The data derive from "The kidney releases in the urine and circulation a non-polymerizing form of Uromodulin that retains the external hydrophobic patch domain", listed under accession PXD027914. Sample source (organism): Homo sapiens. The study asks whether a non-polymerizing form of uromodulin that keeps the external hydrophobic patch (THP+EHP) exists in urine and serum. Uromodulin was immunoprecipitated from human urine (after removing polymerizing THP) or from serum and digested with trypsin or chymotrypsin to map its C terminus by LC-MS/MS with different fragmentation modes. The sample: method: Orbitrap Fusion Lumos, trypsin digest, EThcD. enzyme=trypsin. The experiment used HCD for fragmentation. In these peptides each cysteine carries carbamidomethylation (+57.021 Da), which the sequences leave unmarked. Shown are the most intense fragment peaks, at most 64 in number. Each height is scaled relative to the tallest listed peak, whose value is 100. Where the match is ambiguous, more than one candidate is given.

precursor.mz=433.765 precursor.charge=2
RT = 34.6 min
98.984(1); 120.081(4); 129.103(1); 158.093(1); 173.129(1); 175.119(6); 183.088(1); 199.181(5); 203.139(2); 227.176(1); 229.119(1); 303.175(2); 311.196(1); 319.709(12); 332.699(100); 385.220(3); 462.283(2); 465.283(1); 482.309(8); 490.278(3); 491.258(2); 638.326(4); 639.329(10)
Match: RVEPPLR (0.30); something else (0.70)
Matched peaks: y_1 +R (175.119), y_4 +PPL (482.309), b_3 +RVE (385.220), y_1-NH3 (158.093), y_4-NH3 (465.283)